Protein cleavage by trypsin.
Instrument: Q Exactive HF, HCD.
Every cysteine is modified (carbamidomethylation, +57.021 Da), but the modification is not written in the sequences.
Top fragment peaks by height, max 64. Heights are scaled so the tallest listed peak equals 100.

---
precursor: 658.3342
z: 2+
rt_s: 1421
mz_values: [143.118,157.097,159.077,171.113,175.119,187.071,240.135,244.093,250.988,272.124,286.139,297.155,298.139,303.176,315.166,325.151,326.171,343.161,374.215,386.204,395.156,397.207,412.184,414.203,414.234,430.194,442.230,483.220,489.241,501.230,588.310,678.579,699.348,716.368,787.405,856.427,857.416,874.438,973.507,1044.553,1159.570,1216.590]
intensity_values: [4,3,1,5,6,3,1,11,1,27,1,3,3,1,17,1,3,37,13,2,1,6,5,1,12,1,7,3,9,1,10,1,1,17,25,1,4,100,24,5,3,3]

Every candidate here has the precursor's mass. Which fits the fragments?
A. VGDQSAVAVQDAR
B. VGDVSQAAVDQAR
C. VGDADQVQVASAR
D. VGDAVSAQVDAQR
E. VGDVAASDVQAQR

The answer is VGDAVSAQVDAQR, option D.

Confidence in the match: very high
Interpreted peaks:
* 175.119 = y1
* 303.176 = y2
* 374.215 = y3
* 489.241 = y4
* 588.310 = y5
* 716.368 = y6
* 787.405 = y7
* 874.438 = y8
* 973.507 = y9
* 1044.553 = y10
* 1159.570 = y11
* 1216.590 = y12
* 157.097 = b2
* 272.124 = b3
* 343.161 = b4
* 442.230 = b5
* 699.348 = y6-NH3
* 856.427 = y8-H2O
* 857.416 = y8-NH3
* 325.151 = b4-H2O
* 315.166 = a4
* 414.234 = a5
* 143.118 = internal AV-CO
* 159.077 = internal SA
* 171.113 = internal AV
* 187.071 = internal DA
* 244.093 = internal GDA
* 286.139 = internal DAV
* 386.204 = internal VSAQ